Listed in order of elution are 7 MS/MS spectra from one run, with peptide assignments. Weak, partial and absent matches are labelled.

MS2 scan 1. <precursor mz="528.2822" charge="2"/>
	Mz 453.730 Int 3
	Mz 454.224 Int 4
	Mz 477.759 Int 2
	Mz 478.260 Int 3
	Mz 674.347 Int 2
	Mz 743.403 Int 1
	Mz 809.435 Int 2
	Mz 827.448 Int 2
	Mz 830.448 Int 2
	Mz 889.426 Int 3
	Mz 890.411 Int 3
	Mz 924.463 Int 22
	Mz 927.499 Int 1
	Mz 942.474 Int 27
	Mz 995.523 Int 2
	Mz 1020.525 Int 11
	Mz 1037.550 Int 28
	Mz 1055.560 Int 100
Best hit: QPRPRSSDL [0.80]; alternatively QPRQREEI [0.15]
Peak annotations (first sequence): 453.730 = b8-H2O 2+, 454.224 = b8-NH3 2+, 674.347 = y6, 809.435 = b7, 830.448 = y7, 924.463 = b8, 927.499 = y8, 1055.560 = parent

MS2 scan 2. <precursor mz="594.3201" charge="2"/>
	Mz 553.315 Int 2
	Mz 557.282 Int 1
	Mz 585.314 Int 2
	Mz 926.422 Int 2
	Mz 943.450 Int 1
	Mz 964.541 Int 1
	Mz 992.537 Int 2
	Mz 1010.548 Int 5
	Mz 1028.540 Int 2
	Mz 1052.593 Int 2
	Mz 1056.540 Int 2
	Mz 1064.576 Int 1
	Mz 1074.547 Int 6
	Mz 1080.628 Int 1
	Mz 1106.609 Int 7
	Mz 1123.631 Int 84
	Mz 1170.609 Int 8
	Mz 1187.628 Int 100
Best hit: RPRM[Oxidation]NANSLL [0.60]
Peak annotations: 585.314 = parent-H2O 2+, 926.422 = b8-NH3, 943.450 = b8, 992.537 = b9-CH4SO, 1028.540 = a9, 1056.540 = b9, 1187.628 = parent

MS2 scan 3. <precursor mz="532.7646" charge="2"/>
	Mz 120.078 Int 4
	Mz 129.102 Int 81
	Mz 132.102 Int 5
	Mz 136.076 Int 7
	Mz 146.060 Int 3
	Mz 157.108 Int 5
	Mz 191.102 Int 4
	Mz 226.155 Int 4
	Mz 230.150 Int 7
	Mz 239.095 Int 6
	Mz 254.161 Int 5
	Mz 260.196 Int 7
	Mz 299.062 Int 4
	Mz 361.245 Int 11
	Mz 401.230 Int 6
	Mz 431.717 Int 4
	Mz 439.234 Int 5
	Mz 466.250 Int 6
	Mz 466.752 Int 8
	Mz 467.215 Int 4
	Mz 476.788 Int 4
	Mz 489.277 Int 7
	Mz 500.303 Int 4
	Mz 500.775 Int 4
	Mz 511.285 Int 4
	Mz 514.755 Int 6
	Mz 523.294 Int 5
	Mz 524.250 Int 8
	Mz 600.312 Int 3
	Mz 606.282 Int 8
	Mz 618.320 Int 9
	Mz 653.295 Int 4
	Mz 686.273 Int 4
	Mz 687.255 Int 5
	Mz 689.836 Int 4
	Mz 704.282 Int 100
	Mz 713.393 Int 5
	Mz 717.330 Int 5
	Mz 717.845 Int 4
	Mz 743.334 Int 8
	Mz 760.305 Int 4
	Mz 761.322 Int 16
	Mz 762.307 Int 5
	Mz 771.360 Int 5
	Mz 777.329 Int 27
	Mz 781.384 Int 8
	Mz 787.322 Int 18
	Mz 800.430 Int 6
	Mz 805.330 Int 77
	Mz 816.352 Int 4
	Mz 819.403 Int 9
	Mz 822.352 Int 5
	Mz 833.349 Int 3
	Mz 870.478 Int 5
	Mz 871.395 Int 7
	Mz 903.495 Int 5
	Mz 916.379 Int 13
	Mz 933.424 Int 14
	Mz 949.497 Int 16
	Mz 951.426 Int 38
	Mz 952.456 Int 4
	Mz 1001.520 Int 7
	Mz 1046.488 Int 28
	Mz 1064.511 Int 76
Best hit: no peptide assigned

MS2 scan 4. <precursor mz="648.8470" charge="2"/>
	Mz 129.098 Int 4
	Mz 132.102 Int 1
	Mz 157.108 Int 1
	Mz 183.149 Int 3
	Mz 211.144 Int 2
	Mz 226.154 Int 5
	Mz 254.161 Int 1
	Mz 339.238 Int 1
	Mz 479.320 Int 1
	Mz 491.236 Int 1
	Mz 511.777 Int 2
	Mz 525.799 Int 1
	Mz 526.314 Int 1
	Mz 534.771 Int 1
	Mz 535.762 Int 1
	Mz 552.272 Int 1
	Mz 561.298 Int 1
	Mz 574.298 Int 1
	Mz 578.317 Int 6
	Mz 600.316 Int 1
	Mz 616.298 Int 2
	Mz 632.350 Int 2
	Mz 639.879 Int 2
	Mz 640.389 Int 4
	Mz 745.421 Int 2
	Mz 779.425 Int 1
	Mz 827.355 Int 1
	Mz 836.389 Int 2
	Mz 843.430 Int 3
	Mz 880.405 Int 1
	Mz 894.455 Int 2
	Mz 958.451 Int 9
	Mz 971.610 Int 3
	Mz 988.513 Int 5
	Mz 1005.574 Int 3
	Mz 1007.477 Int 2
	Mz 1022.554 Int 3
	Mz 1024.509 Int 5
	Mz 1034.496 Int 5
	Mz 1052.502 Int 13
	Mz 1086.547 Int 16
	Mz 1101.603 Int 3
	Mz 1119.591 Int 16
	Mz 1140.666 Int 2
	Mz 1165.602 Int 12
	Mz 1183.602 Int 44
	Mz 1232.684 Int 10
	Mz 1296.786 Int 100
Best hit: IPKDYKTM[Oxidation]TAL [0.99]
Chemical formula: C58H97N13O18S
Protein match: cAMP-dependent protein kinase type I-beta regulatory subunit (PRKAR1B, P31321)
Residues whose order the peaks leave open: Y5-K6, T7-A10
Peak annotations: 132.102 = y1, 183.149 = a2, 211.144 = b2, 339.238 = b3, 534.771 = y9-H2O 2+, 552.272 = y5, 574.298 = b10-H2O 2+, 745.421 = b6, 779.425 = y7-CH4SO, 843.430 = y7, 894.455 = y8-CH4SO, 958.451 = y8, 1022.554 = y9-CH4SO, 1086.547 = y9, 1165.602 = b10, 1183.602 = y10

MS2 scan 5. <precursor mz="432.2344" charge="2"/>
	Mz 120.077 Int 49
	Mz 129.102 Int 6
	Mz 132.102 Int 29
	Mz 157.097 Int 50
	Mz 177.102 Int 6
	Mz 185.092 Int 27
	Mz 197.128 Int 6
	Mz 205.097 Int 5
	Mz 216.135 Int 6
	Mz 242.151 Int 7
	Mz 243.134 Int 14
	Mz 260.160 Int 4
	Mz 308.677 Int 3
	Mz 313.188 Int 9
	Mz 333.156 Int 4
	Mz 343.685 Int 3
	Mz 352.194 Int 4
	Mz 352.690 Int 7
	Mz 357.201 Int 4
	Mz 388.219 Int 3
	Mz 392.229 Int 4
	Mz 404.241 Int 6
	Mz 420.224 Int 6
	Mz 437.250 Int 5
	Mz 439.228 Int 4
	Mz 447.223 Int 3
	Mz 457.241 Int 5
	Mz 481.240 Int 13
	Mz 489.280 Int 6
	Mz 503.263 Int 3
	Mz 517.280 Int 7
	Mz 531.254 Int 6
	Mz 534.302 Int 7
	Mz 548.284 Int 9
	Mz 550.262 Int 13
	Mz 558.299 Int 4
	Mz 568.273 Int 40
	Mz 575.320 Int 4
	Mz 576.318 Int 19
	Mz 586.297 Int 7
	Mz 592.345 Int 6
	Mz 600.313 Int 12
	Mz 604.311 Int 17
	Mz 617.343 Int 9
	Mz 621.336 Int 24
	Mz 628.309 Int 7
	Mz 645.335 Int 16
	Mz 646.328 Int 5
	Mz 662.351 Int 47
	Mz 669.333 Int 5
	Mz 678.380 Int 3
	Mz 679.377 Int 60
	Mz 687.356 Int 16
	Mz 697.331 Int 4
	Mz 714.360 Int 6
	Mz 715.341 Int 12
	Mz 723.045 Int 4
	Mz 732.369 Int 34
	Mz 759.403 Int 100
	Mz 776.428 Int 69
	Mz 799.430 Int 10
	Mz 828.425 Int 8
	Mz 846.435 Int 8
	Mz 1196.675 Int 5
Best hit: SPSKGFQL [0.98]
Chemical formula: C39H62N10O12
Protein match: ERO1-like protein beta (ERO1B, Q86YB8)
Residues whose order the peaks leave open: K4-G5
Peak annotations: 132.102 = y1, 157.097 = a2, 177.102 = int. GF-CO, 185.092 = b2, 205.097 = int. GF, 216.135 = int. SK, 242.151 = y2-H2O, 243.134 = y2-NH3, 260.160 = y2, 313.188 = int. PSK, 333.156 = int. GFQ, 420.224 = int. SKGF, 439.228 = b5-H2O, 447.223 = y4-NH3, 457.241 = b5, 517.280 = int. PSKGF, 575.320 = y5-NH3, 576.318 = a6, 586.297 = b6-H2O, 592.345 = y5, 604.311 = b6, 645.335 = int. PSKGFQ, 662.351 = y6-NH3, 679.377 = y6, 714.360 = b7-H2O, 715.341 = b7-NH3, 732.369 = b7, 759.403 = y7-NH3, 776.428 = y7

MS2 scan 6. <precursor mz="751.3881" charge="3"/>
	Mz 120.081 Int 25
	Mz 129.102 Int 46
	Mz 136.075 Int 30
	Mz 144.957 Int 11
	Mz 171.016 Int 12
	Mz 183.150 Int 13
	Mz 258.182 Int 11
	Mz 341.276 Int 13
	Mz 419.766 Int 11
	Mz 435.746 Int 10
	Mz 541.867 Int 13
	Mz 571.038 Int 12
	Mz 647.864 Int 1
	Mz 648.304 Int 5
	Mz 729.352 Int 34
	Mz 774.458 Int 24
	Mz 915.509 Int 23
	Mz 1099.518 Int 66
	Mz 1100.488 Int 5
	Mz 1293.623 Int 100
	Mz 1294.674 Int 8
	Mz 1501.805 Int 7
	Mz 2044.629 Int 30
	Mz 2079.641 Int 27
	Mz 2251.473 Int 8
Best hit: not identified

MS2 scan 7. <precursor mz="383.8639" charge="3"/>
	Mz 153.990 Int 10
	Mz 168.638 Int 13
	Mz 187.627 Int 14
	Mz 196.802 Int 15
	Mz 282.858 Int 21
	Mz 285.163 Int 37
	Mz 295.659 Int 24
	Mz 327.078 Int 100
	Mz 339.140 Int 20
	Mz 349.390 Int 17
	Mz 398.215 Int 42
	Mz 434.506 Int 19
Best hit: no peptide assigned

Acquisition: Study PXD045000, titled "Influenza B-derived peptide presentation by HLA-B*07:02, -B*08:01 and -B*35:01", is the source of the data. Sampled organism(s): Homo sapiens. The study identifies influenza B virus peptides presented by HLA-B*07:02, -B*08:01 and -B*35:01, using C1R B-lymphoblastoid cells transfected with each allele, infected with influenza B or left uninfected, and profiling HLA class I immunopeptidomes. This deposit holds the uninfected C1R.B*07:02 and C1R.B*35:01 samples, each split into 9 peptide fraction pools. Protease: none. The experiment used Q Exactive as its mass spectrometer.